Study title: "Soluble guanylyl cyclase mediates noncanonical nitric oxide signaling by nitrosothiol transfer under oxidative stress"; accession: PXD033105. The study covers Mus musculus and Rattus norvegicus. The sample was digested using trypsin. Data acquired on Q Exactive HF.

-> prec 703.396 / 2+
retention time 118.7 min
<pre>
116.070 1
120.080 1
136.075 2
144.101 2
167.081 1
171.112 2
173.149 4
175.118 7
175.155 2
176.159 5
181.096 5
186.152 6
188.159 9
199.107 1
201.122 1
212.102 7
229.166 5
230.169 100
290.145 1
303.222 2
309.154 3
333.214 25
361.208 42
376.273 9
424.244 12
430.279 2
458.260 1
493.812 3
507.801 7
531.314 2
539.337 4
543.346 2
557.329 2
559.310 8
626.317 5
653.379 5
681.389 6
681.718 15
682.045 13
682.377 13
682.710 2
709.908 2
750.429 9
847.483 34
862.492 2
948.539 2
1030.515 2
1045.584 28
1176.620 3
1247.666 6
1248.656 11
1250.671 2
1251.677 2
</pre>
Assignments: 136.08: Y immonium, 171.11: int PT-CO, 181.10: int PT-H2O, 199.11: int PT, 212.10: int PN, 230.17: whole tag, 309.15: int PPN, 333.21: a1, 361.21: b1, 376.27: y1, 424.24: y5²⁺, 458.26: b2, 531.31: a3, 539.34: y2, 559.31: b3, 653.38: y3, 750.43: y4, 847.48: y5, 948.54: y6, 1030.52: b7, 1045.58: y7
Putative peptide: [TMT6plex]-MPTPPNYK[TMT6plex]
ID confidence: 99%
Species: Rattus norvegicus
Neutral mass: 1404.777 Da
Residues whose order the peaks leave open: none